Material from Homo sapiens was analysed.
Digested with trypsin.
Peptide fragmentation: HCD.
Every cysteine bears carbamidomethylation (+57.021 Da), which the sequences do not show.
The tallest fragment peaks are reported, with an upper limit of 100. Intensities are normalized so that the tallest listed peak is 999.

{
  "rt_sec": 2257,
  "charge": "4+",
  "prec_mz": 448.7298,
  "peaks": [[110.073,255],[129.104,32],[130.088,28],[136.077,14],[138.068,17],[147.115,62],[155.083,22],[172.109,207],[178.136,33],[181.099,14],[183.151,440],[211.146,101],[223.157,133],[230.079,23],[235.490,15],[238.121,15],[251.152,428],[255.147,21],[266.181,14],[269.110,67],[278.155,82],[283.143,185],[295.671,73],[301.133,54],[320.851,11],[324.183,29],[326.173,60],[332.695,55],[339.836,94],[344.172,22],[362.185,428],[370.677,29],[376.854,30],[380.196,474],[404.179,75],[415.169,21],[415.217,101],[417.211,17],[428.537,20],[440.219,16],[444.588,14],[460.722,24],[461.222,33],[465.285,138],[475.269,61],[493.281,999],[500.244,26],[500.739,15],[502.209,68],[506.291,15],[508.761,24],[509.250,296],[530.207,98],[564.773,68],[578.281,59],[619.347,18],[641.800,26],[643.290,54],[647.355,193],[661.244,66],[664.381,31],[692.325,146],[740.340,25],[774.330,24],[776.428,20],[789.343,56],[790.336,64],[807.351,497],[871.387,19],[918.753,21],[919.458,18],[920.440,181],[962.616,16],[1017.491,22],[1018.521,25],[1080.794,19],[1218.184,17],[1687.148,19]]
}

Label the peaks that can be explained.
147.12 [y1 +K], 278.16 [y2 +M], 415.22 [y3 +H], 578.28 [y4 +Y], 692.33 [y5 +N], 807.35 [y6 +N(deam)], 404.18 [y6²⁺], 920.44 [y7 +L], 460.72 [y7²⁺], 1017.49 [y8 +P], 509.25 [y8²⁺], 339.84 [y8³⁺], 251.15 [b2 +HL], 380.20 [b3 +E], 493.28 [b4 +L], 295.67 [b5²⁺ +P], 647.36 [b6 +G], 324.18 [b6²⁺], 129.10 [y1-H2O], 130.09 [y1-NH3], 500.74 [y8-NH3²⁺], 641.80 [y11-NH3²⁺], 362.19 [b3-H2O], 475.27 [b4-H2O], 223.16 [a2], 465.29 [a4], 155.08 [PG internal], 183.15 [LP-CO internal], 211.15 [LP internal], 230.08 [N(deam)N internal], 269.11 [HM internal], 283.14 [PGQ internal], 301.13 [YH internal], 326.17 [PLN(deam) internal], 440.22 [PLN(deam)N internal], 530.21 [N(deam)NYH internal], 740.34 [PLN(deam)NYH internal], 110.07 [imm H], 136.08 [imm Y]

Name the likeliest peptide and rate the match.
HLELPGQPLN(deam)NYHMK (98%)

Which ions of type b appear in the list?
b2, b3, b4, b5 and b6.

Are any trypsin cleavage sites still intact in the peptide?
No site was missed.